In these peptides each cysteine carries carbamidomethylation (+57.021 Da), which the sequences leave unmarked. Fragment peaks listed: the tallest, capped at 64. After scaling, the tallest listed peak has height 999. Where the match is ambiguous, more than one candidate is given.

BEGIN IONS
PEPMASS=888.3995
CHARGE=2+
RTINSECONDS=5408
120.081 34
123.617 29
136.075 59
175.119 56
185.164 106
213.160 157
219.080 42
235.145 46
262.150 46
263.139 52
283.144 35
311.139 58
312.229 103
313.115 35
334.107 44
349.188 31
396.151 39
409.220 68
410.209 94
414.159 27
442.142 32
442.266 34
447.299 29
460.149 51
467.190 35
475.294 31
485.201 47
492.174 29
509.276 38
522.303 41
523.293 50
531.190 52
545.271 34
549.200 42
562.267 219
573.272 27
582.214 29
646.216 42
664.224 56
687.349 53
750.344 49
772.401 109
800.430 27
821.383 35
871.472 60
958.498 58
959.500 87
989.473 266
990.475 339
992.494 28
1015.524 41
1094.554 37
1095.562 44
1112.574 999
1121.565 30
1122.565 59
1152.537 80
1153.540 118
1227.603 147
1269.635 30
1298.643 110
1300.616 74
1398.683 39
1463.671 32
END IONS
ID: N[Deamidated]GGTM[Oxidation]ADPGSVSYLFSR
Confidence: 98%
Modifications: deamidation on N1 and oxidation on M5 | Theoretical neutral mass: 1774.7832 Da | Mass error: +0.7 ppm | Explained intensity: 47% | Backbone bonds with an ion: 11 of 16 | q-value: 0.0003 | Species: Mycobacterium tuberculosis | Order not shown by the fragments: N1-M5, S12-Y13
Peak annotations:
| m/z | ion |
|---|---|
| 120.081 | immonium F |
| 136.075 | immonium Y |
| 175.119 | y1 |
| 219.080 | internal M[Oxidation]A |
| 262.150 | y2 |
| 313.115 | b4-H2O |
| 334.107 | internal M[Oxidation]AD |
| 409.220 | y3 |
| 414.159 | b5-CH4SO |
| 460.149 | b5-H2O |
| 485.201 | b6-CH4SO |
| 522.303 | y4 |
| 531.190 | b6-H2O |
| 549.200 | b6 |
| 646.216 | b7-H2O |
| 664.224 | b7 |
| 772.401 | y6 |
| 871.472 | y7 |
| 958.498 | y8 |
| 1015.524 | y9 |
| 1094.554 | y10-H2O |
| 1095.562 | y10-NH3 |
| 1112.574 | y10 |
| 1227.603 | y11 |
| 1298.643 | y12 |

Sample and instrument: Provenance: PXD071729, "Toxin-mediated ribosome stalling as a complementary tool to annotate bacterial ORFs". Species sampled: Mycobacterium tuberculosis H37Rv. The proteins underwent trypsin digestion. For these measurements the instrument was Orbitrap Eclipse.